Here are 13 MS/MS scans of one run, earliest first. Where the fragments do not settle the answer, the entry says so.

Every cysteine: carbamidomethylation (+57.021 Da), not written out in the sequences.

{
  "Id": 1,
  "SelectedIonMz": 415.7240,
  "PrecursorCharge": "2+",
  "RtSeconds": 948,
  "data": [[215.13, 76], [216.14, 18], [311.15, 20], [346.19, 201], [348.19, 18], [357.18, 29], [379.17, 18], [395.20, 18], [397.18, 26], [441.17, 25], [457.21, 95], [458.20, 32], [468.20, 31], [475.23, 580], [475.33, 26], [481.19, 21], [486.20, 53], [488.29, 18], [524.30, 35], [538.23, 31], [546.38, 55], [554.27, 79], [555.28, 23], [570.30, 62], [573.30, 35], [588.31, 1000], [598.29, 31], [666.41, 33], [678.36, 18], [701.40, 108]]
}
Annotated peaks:
y3	346.19
y4	475.23
y5	588.31
y6	701.40
y4-H2O	457.21
y4-NH3	458.20
y5-H2O	570.30
Top candidate: ELLENGR
Chance of being right: 0.99
Modified residues: none | Error: +4.9 ppm | Share of listed intensity explained: 74% | Backbone bonds with an ion: 4 of 6

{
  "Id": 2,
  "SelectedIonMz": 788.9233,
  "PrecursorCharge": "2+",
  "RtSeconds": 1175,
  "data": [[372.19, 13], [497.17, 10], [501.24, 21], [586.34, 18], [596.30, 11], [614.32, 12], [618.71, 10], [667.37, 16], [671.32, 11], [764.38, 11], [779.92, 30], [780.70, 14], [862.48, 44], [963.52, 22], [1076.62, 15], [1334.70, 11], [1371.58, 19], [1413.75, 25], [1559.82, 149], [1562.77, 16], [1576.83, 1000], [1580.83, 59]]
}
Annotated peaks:
y5	586.34
y7	862.48
y8	963.52
y9	1076.62
y11++	667.37
b3	372.19
b4	501.24
b5	614.32
b5-H2O	596.30
precursor-H2O++	779.92
Top candidate: ENKEITYLRPDAK
Chance of being right: 0.90
Modified residues: none | Error: +4.0 ppm | Share of listed intensity explained: 13% | Backbone bonds with an ion: 6 of 12

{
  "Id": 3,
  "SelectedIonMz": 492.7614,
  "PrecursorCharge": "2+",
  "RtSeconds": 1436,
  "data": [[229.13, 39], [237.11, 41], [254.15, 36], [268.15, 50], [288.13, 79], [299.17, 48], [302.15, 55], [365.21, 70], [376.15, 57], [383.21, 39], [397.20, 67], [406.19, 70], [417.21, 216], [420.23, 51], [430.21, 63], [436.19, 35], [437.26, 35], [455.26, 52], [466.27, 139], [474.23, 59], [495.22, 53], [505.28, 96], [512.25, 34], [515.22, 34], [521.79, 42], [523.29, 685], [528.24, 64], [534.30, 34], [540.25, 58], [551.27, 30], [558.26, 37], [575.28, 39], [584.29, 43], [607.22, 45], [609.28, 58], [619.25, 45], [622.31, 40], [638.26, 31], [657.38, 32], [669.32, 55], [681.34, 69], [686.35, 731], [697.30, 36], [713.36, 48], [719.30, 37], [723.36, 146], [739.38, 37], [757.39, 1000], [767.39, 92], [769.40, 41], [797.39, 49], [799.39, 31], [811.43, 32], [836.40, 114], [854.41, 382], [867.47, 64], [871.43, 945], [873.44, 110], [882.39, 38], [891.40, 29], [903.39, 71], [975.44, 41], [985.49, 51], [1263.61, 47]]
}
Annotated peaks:
y3	365.21
y4	466.27
y5	523.29
y6	686.35
y7	757.39
y8	871.43
b3	299.17
y5-H2O	505.28
y6-NH3	669.32
y7-H2O	739.38
y8-NH3	854.41
Top candidate: INAYGTFAK
Chance of being right: 0.99
Modified residues: none | Error: +0.6 ppm | Share of listed intensity explained: 59% | Backbone bonds with an ion: 6 of 8

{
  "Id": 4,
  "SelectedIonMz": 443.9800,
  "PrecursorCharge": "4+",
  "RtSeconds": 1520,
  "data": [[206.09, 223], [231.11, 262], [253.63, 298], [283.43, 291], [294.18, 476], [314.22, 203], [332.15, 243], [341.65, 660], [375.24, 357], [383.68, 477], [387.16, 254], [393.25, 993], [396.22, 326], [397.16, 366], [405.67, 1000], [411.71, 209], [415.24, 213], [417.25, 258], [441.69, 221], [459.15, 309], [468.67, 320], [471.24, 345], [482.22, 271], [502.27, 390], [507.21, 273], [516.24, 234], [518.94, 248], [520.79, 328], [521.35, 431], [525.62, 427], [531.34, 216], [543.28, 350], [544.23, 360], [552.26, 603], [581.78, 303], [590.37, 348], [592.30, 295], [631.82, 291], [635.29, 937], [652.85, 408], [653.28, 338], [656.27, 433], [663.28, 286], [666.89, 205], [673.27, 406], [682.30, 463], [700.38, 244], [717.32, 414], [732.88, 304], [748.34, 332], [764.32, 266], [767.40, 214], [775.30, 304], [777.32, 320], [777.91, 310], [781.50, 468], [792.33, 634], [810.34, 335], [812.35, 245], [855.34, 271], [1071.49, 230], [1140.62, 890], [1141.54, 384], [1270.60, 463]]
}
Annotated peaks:
y2	294.18
y3	393.25
y4	521.35
y6	781.50
y10++	666.89
b7	855.34
y3-H2O	375.24
Top candidate: [Gln->pyro-Glu]-QAEEEREHFLKVFK
Chance of being right: 0.90
Modified residues: cyclisation to pyroglutamate on the N-terminus | Error: +0.9 ppm | Share of listed intensity explained: 13% | Backbone bonds with an ion: 6 of 13

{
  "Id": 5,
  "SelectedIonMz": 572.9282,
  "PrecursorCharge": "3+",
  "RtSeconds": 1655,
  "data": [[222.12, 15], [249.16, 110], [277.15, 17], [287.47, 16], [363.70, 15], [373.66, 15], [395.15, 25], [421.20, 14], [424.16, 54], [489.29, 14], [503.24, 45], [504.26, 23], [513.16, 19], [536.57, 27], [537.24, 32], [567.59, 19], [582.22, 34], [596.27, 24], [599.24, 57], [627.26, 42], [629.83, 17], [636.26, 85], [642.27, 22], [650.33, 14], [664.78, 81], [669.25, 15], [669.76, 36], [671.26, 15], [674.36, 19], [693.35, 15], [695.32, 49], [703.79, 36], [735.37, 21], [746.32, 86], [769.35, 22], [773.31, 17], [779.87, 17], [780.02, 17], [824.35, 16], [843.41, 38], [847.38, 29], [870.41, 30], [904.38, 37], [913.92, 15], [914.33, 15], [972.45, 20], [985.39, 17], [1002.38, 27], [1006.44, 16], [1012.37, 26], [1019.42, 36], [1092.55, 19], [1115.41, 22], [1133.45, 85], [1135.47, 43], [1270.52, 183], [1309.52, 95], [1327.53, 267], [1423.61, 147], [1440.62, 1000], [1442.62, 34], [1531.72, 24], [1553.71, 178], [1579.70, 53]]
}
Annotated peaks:
y4	599.24
y5	746.32
y5++	373.66
y6	847.38
y7	904.38
y8	1019.42
y9	1133.45
y10	1270.52
y11	1327.53
y12	1440.62
y13	1553.71
b2	277.15
b8	870.41
y3-H2O	421.20
y4-NH3	582.22
y8-NH3	1002.38
y10-NH3++	627.26
y11-H2O	1309.52
b12-H2O	1423.61
a2	249.16
internal-GHND	424.16
Top candidate: YIIGHNDGTFCYEK
Chance of being right: 0.99
Modified residues: only the fixed ones | Error: +0.8 ppm | Share of listed intensity explained: 69% | Backbone bonds with an ion: 10 of 13

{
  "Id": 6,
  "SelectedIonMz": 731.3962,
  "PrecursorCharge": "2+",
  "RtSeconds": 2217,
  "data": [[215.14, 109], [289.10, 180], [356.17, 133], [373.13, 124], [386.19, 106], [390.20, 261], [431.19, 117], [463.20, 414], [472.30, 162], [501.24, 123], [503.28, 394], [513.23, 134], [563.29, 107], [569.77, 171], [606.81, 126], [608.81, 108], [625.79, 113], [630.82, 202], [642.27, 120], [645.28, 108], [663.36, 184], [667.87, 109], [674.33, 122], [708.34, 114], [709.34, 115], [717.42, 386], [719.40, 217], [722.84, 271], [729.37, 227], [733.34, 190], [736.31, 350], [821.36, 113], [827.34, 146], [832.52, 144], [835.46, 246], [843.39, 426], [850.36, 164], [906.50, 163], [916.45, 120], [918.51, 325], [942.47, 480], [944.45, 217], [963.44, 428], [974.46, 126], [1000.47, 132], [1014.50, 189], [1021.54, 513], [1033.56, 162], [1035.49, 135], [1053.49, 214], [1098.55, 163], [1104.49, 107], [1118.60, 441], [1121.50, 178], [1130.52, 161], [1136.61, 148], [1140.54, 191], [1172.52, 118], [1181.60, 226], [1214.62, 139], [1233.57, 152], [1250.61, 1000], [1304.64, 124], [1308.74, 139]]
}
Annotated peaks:
y3	390.20
y4	503.28
y6	717.42
y10	1118.60
b2	215.14
b9-NH3	942.47
Top candidate: TLESNSLTILENK
Chance of being right: 0.90
Modified residues: none | Error: +3.8 ppm | Share of listed intensity explained: 16% | Backbone bonds with an ion: 5 of 12

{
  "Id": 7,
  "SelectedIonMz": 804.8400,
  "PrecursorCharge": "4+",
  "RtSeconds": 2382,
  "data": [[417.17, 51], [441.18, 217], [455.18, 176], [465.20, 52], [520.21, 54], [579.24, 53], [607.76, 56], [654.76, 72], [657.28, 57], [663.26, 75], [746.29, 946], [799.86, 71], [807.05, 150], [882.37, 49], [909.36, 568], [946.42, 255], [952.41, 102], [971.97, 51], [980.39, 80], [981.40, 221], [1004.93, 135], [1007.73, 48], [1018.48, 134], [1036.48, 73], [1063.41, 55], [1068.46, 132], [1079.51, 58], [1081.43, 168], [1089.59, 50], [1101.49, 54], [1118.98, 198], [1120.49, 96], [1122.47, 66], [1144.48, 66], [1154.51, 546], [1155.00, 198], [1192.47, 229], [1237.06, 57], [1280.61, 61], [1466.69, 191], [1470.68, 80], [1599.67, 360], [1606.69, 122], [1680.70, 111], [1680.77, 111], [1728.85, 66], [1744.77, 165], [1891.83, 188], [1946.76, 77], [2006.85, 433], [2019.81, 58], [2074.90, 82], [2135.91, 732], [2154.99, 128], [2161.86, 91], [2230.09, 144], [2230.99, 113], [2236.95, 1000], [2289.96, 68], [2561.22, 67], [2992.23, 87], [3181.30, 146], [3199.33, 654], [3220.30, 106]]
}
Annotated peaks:
y8	1018.48
y10	1280.61
y11	1466.69
y13	1744.77
y14	1891.83
y14++	946.42
y15	2006.85
y16	2135.91
y16++	1068.46
y17	2236.95
y17++	1118.98
y18++	1154.51
b6	746.29
b7	909.36
b7++	455.18
b8	980.39
b9	1081.43
b11++	663.26
y13-CH4SO	1680.77
y18-H2O	2289.96
b10-H2O	1192.47
internal-YATE	465.20
Top candidate: CRAENDYATEDFMM[Oxidation]WYVAEQREEEK
Chance of being right: 0.60
Other candidates: CRAENDYATEDFM[Oxidation]MWYVAEQREEEK (0.30)

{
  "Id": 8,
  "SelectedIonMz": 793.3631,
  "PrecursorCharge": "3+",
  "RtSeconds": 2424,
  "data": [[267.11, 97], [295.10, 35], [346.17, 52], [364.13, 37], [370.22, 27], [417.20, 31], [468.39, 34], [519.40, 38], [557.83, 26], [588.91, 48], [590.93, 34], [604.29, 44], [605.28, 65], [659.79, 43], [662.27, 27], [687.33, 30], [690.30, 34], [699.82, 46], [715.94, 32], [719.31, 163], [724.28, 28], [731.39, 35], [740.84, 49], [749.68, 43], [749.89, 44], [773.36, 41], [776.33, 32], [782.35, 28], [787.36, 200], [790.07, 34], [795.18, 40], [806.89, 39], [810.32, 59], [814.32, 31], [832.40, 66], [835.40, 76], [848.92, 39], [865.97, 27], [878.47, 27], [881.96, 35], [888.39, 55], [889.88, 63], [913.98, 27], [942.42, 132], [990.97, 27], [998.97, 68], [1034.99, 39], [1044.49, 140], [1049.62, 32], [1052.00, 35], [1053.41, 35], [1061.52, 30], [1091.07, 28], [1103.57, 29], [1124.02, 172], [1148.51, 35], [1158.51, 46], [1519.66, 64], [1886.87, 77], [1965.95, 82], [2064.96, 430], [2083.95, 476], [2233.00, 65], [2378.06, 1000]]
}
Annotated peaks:
y4	604.29
y5	719.31
y6	832.40
y15++	942.42
y16++	998.97
y17	2083.95
y18++	1124.02
b11++	659.79
b3-H2O	364.13
precursor-H2O+++	787.36
precursor	2378.06
Top candidate: MYSLDNSYSKEDLIDWENR
Chance of being right: 0.90
Modified residues: none | Error: +6.0 ppm | Share of listed intensity explained: 47% | Backbone bonds with an ion: 8 of 18

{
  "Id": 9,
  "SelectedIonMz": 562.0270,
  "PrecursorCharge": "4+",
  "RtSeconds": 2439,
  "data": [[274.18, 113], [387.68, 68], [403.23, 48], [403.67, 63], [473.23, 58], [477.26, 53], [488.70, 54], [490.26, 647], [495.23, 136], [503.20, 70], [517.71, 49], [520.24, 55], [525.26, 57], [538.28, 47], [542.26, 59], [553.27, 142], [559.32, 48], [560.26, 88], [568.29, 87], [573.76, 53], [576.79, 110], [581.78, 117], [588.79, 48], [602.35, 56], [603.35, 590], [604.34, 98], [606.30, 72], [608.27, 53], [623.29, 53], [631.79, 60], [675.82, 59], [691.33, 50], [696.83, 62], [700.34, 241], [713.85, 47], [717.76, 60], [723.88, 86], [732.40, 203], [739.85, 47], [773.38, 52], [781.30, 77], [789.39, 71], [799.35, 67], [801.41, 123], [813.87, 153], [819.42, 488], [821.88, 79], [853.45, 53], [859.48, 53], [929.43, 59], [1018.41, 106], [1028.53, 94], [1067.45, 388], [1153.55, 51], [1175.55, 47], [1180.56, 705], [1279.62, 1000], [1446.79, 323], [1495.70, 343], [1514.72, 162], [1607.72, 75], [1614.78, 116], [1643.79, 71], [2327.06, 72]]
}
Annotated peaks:
y2	274.18
y3	403.23
y4	490.26
y5	603.35
y6	732.40
y7	819.42
b9	1067.45
b10	1180.56
b11	1279.62
b12++	713.85
b14++	821.88
y4-NH3	473.23
y7-H2O	801.41
b10-H2O++	581.78
b11-NH3++	631.79
b13-H2O	1495.70
Top candidate: NHFDNDRPAIVFSELSEVR
Chance of being right: 0.99
Modified residues: none | Error: -6.0 ppm | Share of listed intensity explained: 56% | Backbone bonds with an ion: 9 of 18

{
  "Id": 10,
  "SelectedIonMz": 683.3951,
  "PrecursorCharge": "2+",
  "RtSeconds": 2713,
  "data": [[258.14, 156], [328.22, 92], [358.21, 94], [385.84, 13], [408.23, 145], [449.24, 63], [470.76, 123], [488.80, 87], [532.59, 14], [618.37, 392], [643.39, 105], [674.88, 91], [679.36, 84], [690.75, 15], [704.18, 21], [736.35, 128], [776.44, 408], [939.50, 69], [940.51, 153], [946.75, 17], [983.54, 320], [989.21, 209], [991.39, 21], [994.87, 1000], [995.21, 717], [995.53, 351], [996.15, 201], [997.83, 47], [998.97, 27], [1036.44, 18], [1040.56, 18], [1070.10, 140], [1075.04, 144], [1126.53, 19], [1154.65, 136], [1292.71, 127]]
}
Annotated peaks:
y5	618.37
y7	776.44
y8	939.50
y9	1040.56
b6-H2O	643.39
precursor-NH3++	674.88
Top candidate: VLLTYASPLFNK
Chance of being right: 0.90
Modified residues: none | Error: +3.8 ppm | Share of listed intensity explained: 19% | Backbone bonds with an ion: 4 of 11

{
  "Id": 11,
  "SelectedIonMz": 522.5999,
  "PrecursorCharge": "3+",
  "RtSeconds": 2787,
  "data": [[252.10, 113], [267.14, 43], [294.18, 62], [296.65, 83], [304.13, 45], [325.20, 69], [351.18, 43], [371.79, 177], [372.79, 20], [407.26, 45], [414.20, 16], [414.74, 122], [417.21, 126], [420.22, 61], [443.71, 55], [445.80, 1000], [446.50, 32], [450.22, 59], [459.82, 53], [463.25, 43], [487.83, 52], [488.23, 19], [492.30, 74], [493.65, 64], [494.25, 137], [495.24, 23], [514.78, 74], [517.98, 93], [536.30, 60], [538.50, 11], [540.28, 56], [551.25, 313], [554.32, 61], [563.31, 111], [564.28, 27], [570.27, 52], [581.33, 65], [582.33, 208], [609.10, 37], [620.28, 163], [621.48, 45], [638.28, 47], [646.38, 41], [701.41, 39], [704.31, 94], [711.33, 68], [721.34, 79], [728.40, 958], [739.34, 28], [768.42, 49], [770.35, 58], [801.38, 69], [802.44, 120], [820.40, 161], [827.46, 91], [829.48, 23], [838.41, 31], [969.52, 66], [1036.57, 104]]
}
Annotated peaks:
y2	294.18
y3	407.26
y5	581.33
y6	728.40
y7	827.46
b2	252.10
b5	551.25
b6	638.28
b7	739.34
b8	838.41
y5-H2O	563.31
b6-H2O	620.28
b7-H2O	721.34
b8-H2O	820.40
Top candidate: HNELGSTVFSSLFK
Chance of being right: 0.99
Modified residues: none | Error: -6.8 ppm | Share of listed intensity explained: 37% | Backbone bonds with an ion: 8 of 13

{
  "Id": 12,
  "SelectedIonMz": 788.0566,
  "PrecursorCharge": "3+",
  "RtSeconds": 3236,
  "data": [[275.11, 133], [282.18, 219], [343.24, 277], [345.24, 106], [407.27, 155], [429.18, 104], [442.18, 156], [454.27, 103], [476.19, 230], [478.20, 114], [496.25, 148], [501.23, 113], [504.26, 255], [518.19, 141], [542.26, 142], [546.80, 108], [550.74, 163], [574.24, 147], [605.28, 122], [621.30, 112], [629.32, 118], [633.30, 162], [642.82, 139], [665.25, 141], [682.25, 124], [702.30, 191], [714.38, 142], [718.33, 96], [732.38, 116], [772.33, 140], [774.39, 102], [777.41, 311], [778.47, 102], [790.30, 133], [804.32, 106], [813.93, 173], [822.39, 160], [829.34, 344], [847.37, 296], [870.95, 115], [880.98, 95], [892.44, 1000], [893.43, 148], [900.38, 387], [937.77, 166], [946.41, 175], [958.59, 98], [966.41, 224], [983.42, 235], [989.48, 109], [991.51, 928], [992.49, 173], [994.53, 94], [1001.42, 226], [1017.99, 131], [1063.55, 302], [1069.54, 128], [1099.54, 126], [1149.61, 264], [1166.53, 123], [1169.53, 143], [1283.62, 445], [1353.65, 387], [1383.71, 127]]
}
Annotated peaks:
y3	343.24
y7	777.41
y8	892.44
y9	991.51
y9++	496.25
b6	829.34
b7	900.38
b8	1001.42
y4-H2O	454.27
y20-NH3++	1099.54
b8-H2O	983.42
b12-H2O	1353.65
Top candidate: FFEYNQATVLSAVDGFTEPVK
Chance of being right: 0.90
Modified residues: none | Error: -2.1 ppm | Share of listed intensity explained: 36% | Backbone bonds with an ion: 7 of 20

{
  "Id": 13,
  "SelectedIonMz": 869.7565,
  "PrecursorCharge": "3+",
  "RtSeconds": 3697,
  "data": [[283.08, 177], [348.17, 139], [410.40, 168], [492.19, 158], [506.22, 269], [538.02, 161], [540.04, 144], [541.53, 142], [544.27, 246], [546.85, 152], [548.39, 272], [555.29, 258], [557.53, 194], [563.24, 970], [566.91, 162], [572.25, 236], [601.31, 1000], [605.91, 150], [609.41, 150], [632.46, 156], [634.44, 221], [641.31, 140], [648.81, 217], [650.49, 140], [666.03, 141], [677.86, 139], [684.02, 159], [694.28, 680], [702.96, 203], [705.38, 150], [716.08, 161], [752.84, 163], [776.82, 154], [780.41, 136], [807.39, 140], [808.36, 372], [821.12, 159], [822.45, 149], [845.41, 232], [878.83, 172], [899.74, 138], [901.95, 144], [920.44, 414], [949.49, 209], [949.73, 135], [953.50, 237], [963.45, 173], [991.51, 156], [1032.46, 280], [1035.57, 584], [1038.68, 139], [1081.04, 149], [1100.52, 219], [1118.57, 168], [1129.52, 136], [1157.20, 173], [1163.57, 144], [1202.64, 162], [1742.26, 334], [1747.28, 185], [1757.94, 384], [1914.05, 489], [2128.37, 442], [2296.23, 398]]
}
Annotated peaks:
y4	506.22
y5	563.24
y6	694.28
y8	920.44
y11++	601.31
y16	1757.94
b8	963.45
b10	1163.57
y10-NH3++	544.27
b9-H2O	1032.46
Top candidate: TDQNIYDLSLNEPLAIIMGSEDR
Chance of being right: 0.90
Modified residues: none | Error: -2.2 ppm | Share of listed intensity explained: 30% | Backbone bonds with an ion: 8 of 22

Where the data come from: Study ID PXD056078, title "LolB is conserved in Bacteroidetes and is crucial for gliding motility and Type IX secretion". Sample: Flavobacterium johnsoniae. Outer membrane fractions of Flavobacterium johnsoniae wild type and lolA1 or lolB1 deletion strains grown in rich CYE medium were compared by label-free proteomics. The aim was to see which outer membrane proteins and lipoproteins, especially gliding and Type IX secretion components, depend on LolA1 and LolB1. The proteins had been digested by trypsin. Note that the instrument was timsTOF Pro.